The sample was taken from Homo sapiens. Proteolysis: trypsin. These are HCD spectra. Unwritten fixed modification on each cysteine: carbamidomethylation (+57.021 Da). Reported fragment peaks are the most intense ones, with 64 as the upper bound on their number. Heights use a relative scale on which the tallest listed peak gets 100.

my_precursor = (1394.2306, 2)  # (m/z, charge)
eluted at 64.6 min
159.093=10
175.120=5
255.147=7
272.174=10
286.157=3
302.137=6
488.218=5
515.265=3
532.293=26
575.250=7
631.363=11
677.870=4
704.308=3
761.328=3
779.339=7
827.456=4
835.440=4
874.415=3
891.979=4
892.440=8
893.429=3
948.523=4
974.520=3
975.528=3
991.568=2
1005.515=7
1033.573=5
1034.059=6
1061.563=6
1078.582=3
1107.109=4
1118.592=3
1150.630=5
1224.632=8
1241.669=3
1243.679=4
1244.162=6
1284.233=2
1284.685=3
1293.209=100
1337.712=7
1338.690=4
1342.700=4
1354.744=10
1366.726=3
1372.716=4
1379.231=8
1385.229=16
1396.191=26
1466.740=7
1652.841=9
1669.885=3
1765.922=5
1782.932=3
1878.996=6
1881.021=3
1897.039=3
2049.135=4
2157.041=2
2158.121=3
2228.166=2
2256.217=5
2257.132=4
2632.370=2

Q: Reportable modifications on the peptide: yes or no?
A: No modification to report.

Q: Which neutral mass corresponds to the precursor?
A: In daltons, 2786.447, from (m/z − 1.00728) × 2.

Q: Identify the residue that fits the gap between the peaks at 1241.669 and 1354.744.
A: The spacing of 113.075 matches leucine or isoleucine (L/I), whose residue mass is 113.084.

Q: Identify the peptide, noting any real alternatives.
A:
  SDVWSFGILLWEIYSFGRVPYPR 99%

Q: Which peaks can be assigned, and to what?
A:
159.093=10 immonium W
175.120=5 y1
255.147=7 y2-NH3
272.174=10 y2
286.157=3 internal-VW
302.137=6 b3
488.218=5 b4
515.265=3 y4-NH3
532.293=26 y4
575.250=7 b5
631.363=11 y5
677.870=4 y11++
704.308=3 b6-H2O
761.328=3 b7-H2O
779.339=7 b7
827.456=4 y7-NH3
835.440=4 y13++
874.415=3 b8-H2O
891.979=4 y14++
892.440=8 b8
893.429=3 ?
948.523=4 y15++
974.520=3 y8-NH3
975.528=3 y8-NH3 isotope
991.568=2 y8
1005.515=7 b9
1033.573=5 y17++
1034.059=6 ?
1061.563=6 y9-NH3
1078.582=3 y9
1107.109=4 y18++
1118.592=3 b10
1150.630=5 y19++
1224.632=8 y10-NH3
1241.669=3 y10
1243.679=4 y20++
1244.162=6 ?
1284.233=2 ?
1284.685=3 y21-NH3++
1293.209=100 y21++
1337.712=7 y11-NH3
1338.690=4 ?
1342.700=4 ?
1354.744=10 y11
1366.726=3 ?
1372.716=4 ?
1379.231=8 ?
1385.229=16 prec-H2O++
1396.191=26 ?
1466.740=7 y12-NH3
1652.841=9 y13-NH3
1669.885=3 y13
1765.922=5 y14-NH3
1782.932=3 y14
1878.996=6 y15-NH3
1881.021=3 ?
1897.039=3 ?
2049.135=4 y17-NH3
2157.041=2 ?
2158.121=3 ?
2228.166=2 ?
2256.217=5 ?
2257.132=4 ?
2632.370=2 ?

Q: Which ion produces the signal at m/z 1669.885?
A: m/z: 1669.885 | Ion: y13 | Description: the last 13 residues (WEIYSFGRVPYPR), charge 1+

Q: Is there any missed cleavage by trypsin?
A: 1; cleavage was missed after R18.

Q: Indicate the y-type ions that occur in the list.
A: y1, y2, y4, y5, y8, y9, y10, y11, y13, y14, y15, y17, y18, y19, y20 and y21.